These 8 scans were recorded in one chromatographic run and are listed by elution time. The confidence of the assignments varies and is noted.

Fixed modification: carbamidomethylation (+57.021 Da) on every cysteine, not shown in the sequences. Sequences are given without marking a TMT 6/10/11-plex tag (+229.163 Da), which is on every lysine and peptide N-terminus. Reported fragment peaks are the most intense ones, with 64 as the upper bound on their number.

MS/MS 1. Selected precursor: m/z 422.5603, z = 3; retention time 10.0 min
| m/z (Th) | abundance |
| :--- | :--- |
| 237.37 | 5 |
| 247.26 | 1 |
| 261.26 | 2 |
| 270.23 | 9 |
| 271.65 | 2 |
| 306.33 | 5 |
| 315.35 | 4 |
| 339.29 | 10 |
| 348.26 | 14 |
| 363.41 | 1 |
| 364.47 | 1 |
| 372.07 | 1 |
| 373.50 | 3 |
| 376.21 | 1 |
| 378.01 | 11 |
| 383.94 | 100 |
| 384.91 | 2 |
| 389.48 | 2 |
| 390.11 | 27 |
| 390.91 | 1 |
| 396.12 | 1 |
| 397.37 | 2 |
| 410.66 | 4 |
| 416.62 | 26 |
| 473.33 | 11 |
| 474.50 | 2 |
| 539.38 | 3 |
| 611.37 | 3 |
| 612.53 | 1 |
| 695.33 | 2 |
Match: HATSS[+79.9663]PK, strong
Formula: C46[13C]8H91N12[15N]2O18P
Calculated mass: 1264.6582 Da
Matched intensity: 44%
Bonds covered: 2 of 6
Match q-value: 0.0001
Species: Mus musculus
Fragment ions: 473.33 [y2+], 237.37 [y2++], 539.38 [b3+], 270.23 [b3++], 315.35 [y4-H3PO4++], 695.33 [b5-H3PO4+], 348.26 [b5-H3PO4++], 339.29 [a1+], 390.11 [precursor-H3PO4+++], 416.62 [precursor-H2O+++], 474.50 [y2+ iso1]

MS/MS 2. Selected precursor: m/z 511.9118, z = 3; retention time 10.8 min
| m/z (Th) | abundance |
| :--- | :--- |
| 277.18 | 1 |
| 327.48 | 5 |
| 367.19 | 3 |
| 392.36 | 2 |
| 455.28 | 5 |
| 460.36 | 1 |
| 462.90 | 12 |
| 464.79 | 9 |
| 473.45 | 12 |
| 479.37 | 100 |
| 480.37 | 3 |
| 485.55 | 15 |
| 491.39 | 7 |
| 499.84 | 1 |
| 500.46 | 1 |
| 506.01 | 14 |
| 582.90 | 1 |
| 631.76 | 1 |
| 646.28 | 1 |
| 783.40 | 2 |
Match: RS[+79.9663]PTHEMNPR, strong
Formula: C57[13C]4H102N20[15N]O21PS
Calculated mass: 1532.7122 Da
Matched intensity: 68%
Bonds covered: 3 of 9
Species: Mus musculus
Fragment ions: 646.28 [y5+], 783.40 [y6+], 491.39 [y8++], 455.28 [b2-H3PO4+], 327.48 [b4-H3PO4++], 479.37 [precursor-H3PO4+++], 506.01 [precursor-H2O+++]

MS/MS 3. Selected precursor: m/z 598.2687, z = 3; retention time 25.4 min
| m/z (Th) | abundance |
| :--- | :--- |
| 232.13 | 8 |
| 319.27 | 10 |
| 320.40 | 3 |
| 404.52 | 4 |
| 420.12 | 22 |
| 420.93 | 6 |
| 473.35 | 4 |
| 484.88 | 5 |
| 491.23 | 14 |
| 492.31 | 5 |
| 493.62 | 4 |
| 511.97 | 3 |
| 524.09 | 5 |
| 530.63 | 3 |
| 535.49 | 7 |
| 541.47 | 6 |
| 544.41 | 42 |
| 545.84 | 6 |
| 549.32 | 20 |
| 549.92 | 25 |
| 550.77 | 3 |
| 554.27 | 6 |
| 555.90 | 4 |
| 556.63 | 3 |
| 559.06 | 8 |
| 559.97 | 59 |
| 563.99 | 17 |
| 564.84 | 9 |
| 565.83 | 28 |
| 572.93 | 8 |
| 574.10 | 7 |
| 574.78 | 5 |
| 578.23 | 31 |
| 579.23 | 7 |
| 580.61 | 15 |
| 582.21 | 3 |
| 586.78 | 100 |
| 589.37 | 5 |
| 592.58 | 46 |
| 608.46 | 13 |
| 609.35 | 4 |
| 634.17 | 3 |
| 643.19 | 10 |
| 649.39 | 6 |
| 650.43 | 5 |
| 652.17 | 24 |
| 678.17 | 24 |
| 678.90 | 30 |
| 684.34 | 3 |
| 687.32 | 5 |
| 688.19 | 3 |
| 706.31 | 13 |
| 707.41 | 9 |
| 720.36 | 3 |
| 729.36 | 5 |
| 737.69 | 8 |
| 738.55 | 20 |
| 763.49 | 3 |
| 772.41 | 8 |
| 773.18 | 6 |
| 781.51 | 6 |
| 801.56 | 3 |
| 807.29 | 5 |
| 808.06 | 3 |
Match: TGS[+79.9663]ESSQTGASATSGR, very weak or TGSES[+79.9663]SQTGASATSGR, very weak or TGSESS[+79.9663]QTGASATSGR, very weak or T[+79.9663]GSESSQTGASATSGR, very weak
Species: Mus musculus
Fragment ions for the first candidate: 232.13 [y2+], 319.27 [y3+], 420.12 [y4+], 491.23 [y5+], 578.23 [y6+], 649.39 [y7+], 706.31 [y8+], 807.29 [y9+], 684.34 [b4+], 544.41 [b8++], 572.93 [b9++], 608.46 [b10++], 687.32 [b12++], 737.69 [b13++], 772.41 [b14-H2O++], 565.83 [precursor-H3PO4+++], 592.58 [precursor-H2O+++], 420.93 [y4+ iso1], 492.31 [y5+ iso1], 579.23 [y6+ iso1]

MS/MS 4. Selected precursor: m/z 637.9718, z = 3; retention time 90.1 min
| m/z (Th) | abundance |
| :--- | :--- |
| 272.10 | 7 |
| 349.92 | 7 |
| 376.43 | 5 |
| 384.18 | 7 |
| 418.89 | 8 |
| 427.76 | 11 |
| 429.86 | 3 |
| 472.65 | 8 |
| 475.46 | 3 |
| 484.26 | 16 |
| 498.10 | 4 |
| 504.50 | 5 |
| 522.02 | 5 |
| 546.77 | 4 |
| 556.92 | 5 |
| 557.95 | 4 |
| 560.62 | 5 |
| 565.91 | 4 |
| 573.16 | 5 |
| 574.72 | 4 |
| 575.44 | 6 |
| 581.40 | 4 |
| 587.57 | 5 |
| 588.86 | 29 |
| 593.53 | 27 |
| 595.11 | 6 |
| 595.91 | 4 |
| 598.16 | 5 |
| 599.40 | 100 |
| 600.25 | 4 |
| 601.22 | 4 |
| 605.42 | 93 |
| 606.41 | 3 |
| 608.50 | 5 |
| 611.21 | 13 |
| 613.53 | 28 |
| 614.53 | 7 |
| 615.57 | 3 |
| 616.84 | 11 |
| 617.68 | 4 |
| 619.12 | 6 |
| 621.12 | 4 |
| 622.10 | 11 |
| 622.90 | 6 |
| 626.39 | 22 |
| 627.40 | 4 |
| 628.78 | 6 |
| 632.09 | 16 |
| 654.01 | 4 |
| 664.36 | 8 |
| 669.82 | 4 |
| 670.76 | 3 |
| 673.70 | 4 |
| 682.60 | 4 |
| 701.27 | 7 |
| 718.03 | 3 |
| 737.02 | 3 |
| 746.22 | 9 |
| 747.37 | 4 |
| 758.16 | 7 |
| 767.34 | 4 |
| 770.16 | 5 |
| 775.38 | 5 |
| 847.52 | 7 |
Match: LMHSS[+79.9663]SLTNSCIPR, weak or LMHS[+79.9663]SSLTNSCIPR, very weak or LMHSSS[+79.9663]LTNSCIPR, very weak
Species: Mus musculus
Fragment ions for the first candidate: 272.10 [y2+], 746.22 [y6+], 611.21 [b3+], 767.34 [b5-H3PO4+], 384.18 [b5-H3PO4++], 427.76 [b6-H3PO4++], 484.26 [b7-H3PO4++], 605.42 [precursor-H3PO4+++], 747.37 [y6+ iso1]

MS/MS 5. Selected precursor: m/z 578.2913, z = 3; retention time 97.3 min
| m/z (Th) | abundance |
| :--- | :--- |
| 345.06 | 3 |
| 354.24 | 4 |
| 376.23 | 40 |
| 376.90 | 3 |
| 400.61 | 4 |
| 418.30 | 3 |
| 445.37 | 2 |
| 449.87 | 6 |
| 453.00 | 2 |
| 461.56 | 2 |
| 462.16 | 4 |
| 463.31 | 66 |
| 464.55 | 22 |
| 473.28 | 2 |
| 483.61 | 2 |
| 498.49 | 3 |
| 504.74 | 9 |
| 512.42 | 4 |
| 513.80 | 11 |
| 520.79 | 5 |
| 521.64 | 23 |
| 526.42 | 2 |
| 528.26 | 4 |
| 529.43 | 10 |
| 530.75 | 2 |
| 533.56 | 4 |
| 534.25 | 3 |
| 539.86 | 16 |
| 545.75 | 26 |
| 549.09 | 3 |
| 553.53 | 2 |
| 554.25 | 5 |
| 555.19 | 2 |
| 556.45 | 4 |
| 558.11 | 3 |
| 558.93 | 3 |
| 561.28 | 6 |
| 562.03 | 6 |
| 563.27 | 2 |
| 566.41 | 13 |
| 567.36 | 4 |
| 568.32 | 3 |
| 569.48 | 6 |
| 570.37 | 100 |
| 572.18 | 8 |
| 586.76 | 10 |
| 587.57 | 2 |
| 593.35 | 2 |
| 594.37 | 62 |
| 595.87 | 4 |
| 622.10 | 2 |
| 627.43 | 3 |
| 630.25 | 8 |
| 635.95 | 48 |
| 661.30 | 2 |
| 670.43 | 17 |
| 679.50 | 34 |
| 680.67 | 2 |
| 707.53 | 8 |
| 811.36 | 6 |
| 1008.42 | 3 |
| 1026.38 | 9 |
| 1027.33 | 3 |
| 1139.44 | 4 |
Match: S[+79.9663]PSTESQLMSK, strong or SPS[+79.9663]TESQLMSK, very weak or SPST[+79.9663]ESQLMSK, very weak
Formula: C64[13C]8H124N15[15N]2O27PS
Calculated mass: 1731.8520 Da
Matched intensity: 73%
Bonds covered: 7 of 10
Species: Mus musculus
Fragment ions for the first candidate: 376.23 [y1+], 463.31 [y2+], 594.37 [y3+], 707.53 [y4+], 354.24 [y4++], 418.30 [y5++], 526.42 [y7++], 811.36 [b5+], 449.87 [b6++], 1026.38 [b7+], 513.80 [b7++], 1139.44 [b8+], 570.37 [b8++], 635.95 [b9++], 679.50 [b10++], 1008.42 [b7-H2O+], 504.74 [b7-H2O++], 521.64 [b8-H3PO4++], 586.76 [b9-H3PO4++], 630.25 [b10-H3PO4++], 670.43 [b10-H2O++], 545.75 [precursor-H3PO4+++], 1027.33 [b7+ iso1]

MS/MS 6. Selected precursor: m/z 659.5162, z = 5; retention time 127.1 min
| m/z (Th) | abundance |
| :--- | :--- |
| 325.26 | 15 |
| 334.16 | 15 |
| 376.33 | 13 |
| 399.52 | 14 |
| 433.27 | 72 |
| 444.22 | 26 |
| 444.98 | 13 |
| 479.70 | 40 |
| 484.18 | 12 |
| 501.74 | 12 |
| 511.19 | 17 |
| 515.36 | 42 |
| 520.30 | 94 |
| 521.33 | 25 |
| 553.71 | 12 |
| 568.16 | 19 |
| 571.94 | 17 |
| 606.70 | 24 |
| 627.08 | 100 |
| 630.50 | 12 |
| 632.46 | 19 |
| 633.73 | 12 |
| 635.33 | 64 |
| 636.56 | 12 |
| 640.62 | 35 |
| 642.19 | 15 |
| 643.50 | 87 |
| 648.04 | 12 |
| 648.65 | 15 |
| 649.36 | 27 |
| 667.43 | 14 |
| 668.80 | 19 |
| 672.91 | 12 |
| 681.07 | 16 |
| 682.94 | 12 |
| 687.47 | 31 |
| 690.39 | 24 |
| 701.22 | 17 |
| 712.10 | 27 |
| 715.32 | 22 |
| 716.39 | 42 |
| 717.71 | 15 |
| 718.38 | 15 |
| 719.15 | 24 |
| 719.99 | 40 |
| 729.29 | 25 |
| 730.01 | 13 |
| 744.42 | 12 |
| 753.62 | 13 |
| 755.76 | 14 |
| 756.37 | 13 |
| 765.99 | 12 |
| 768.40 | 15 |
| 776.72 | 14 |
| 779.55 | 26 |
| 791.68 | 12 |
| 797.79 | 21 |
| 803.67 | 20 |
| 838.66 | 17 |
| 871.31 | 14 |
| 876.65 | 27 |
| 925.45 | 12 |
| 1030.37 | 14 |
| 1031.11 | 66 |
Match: TEGDSPAAALS[+79.9663]PQMHQEPVQQDFSGK, strong
Formula: C132[13C]8H220N35[15N]2O50PS
Calculated mass: 3292.5477 Da
Matched intensity: 19%
Bonds covered: 4 of 25
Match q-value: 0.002
Species: Mus musculus
Fragment ions: 376.33 [y1+], 433.27 [y2+], 520.30 [y3+], 667.43 [y4+], 649.36 [y4-H2O+], 701.22 [b5-H2O+], 719.15 [b13-H3PO4++ or b5+], 1030.37 [b17++ or b18-H3PO4++], 521.33 [y3+ iso1]

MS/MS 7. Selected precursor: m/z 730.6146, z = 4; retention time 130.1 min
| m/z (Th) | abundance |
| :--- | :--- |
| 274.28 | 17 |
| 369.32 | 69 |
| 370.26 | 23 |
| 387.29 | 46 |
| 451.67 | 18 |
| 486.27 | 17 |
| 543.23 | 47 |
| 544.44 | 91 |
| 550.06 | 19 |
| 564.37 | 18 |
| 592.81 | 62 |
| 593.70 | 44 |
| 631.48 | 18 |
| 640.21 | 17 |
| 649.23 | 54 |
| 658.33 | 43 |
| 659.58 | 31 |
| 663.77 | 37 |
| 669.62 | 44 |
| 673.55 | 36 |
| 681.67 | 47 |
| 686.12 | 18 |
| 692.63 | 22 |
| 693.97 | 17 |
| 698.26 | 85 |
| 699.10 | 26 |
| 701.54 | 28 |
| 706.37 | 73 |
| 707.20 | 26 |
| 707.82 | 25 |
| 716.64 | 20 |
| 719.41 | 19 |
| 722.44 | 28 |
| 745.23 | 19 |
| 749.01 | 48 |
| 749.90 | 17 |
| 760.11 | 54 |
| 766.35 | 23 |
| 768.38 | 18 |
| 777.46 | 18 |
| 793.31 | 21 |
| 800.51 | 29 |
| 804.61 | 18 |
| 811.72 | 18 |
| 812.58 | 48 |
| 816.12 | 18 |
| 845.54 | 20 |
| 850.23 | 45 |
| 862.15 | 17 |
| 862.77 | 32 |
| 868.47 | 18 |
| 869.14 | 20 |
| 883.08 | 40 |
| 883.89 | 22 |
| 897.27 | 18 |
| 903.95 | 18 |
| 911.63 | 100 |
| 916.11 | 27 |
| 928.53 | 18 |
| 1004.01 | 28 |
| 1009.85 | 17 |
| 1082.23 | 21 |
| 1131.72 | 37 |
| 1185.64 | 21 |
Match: AQTQPDDQAIQAGS[+79.9663]TQGLQEGVLVR, moderate or AQTQPDDQAIQAGST[+79.9663]QGLQEGVLVR, very weak
Species: Mus musculus
Fragment ions for the first candidate: 274.28 [y2+], 387.29 [y3+], 486.27 [y4+], 543.23 [y5+], 800.51 [y7+], 550.06 [y10++], 868.47 [y16++], 903.95 [y17++], 1131.72 [y21++], 658.33 [b4+], 749.01 [b12++], 777.46 [b13++], 911.63 [b15++], 1004.01 [b17++], 369.32 [y3-H2O+], 768.38 [b13-H2O++], 862.77 [b15-H3PO4++], 811.72 [y15++ or b14-H3PO4++], 706.37 [precursor-H3PO4++++], 370.26 [y3-H2O+ iso1]

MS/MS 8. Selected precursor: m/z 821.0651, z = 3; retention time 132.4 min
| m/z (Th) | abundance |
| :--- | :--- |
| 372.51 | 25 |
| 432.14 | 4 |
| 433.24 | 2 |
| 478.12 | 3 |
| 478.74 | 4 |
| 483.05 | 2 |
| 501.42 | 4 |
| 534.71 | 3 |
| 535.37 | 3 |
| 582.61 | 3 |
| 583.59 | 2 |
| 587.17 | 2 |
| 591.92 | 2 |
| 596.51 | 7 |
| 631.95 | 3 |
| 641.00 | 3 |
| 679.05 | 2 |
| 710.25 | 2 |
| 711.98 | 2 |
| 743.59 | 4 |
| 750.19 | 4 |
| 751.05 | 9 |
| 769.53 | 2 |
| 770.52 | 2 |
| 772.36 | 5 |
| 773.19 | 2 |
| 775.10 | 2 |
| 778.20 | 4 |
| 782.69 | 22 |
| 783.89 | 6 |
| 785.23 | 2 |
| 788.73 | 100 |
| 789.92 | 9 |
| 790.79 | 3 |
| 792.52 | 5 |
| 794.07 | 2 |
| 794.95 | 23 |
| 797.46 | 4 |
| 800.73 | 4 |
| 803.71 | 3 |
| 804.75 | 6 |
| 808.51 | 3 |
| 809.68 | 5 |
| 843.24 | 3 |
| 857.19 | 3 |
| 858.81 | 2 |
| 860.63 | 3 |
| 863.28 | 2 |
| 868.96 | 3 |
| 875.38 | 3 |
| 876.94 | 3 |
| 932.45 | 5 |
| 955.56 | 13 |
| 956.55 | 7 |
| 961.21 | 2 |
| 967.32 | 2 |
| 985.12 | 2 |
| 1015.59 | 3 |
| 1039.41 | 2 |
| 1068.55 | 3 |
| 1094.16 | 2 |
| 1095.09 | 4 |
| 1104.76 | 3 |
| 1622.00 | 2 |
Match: SDSCS[+79.9663]DFTAILPDKPNR, weak or SDS[+79.9663]CSDFTAILPDKPNR, very weak or S[+79.9663]DSCSDFTAILPDKPNR, very weak
Species: Mus musculus
Fragment ions for the first candidate: 743.59 [y4+], 372.51 [y4++], 955.56 [y6+], 1068.55 [y7+], 751.05 [y11++], 808.51 [y12++], 1015.59 [y15++], 432.14 [b2+], 961.21 [b6+], 843.24 [y13-H3PO4++], 863.28 [b6-H3PO4+], 1095.09 [b16-H3PO4++], 788.73 [precursor-H3PO4+++], 956.55 [y6+ iso1]

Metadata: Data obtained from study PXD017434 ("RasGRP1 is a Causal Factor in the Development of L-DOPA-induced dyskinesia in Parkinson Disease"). The material is from Mus musculus. The study asks how striatal RasGRP1 contributes to L-DOPA-induced dyskinesia in a 6-hydroxydopamine lesioned mouse model of Parkinson disease. Striatum from wild type and RasGRP1 knockout mice treated with L-DOPA was analysed by TMT-labelled phosphoproteomics, with both genotypes multiplexed in each plex. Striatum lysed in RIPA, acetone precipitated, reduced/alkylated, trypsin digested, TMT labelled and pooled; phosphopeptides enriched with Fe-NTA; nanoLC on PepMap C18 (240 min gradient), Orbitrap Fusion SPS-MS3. Sample conditions: material: striatum; treatment: L-DOPA; extract: phosphopeptide enrichment (Fe-NTA). Proteins were subjected to digestion with trypsin. Instrument: Orbitrap Fusion; fragmentation: CID. Fragment m/z values are accurate only to about 0.5.